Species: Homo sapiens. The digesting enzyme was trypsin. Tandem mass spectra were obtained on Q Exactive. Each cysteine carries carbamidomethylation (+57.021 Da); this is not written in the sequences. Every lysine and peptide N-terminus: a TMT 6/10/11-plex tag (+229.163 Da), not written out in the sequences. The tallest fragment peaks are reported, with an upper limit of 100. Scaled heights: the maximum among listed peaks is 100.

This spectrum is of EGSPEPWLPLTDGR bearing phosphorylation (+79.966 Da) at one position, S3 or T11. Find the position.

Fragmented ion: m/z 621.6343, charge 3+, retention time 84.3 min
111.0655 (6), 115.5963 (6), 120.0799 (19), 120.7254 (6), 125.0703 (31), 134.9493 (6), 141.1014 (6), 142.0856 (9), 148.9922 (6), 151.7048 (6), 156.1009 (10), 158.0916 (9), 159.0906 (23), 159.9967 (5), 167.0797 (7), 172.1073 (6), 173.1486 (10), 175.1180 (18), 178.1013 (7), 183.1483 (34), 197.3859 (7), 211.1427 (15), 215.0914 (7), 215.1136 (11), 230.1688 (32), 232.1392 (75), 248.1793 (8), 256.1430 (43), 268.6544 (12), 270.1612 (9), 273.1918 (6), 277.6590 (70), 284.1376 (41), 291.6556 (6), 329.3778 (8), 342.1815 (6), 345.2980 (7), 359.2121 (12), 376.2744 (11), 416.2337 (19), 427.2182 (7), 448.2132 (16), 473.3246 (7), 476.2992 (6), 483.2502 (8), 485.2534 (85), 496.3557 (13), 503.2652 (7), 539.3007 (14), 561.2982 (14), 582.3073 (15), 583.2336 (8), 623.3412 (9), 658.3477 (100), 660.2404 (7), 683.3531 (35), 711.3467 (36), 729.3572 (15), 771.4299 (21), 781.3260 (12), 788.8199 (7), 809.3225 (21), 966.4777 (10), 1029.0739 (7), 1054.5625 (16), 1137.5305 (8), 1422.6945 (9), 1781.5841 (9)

Localized to S3: EGS[+79.9663]PEPWLPLTDGR. What is seen for y6 at 658.3477, y7 at 771.4299 and b5 at 809.3225 fits S3 and does not fit T11.

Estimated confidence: 0.99
Matched peaks: y1-NH3 = 158.0916, imm. W = 159.0906, y1 = 175.1180, internal LP-CO = 183.1483, internal LP = 211.1427, y2-NH3 = 215.1136, whole tag = 230.1688, y2 = 232.1392, internal PW-CO = 256.1430, internal PW = 284.1376, b1 = 359.2121, b2 = 416.2337, internal PLTD = 427.2182, y4 = 448.2132, b3-H3PO4 = 485.2534, y5 = 561.2982, b4-H3PO4 = 582.3073, b3 = 583.2336, y6 = 658.3477, b5-H3PO4 = 711.3467, y7 = 771.4299, a5 = 781.3260, b5 = 809.3225, y9 = 1054.5625